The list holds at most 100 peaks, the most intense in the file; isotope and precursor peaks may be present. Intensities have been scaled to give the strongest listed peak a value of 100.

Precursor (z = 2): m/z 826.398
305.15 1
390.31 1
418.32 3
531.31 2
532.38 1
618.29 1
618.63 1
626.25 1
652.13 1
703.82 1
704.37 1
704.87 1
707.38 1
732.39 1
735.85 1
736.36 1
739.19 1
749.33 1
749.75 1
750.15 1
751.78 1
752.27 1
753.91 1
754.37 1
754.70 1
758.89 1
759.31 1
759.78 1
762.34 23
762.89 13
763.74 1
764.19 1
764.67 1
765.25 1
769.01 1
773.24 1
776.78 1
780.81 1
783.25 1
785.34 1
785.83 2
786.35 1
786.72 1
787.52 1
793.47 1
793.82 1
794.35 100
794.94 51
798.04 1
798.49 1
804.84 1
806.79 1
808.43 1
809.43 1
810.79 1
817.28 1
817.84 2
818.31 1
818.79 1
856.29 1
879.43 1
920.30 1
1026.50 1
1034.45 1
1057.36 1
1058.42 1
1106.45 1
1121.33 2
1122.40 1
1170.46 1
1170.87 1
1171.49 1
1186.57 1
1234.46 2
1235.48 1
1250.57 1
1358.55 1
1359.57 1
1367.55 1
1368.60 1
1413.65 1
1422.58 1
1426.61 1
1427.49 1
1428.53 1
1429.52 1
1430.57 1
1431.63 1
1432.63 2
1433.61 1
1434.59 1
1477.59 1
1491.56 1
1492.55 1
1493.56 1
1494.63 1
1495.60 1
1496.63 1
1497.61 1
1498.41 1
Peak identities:
ion	m/z
b1	418.32
b2	531.31
b2+i	532.38
Possible peptides:
- [TMTpro]-LLSNM[Oxidation]M[Oxidation]C[Carbamidomethyl]QYR	low

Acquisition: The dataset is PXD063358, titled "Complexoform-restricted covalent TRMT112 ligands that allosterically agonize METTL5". The sample derives from Homo sapiens. Experimental condition: strain: Ramos; material: cells; extract: streptavidin enrichment of probe-labelled proteins (protein-directed ABPP); method: TMT multiplex, MS3, Orbitrap; multiplexed conditions: DMSO or competitors FWG-1A, FWG-1B, FWG-2A, FWG-2B (50 µM, 3 h) followed by alkyne probes FWG-3A, FWG-3B, FWG-4A, FWG-4B (10 µM, 1 h); fraction: 10. Digestion of the proteins employed trypsin. Fragmented by CID. Expect fragment mass errors of up to 0.5 m/z.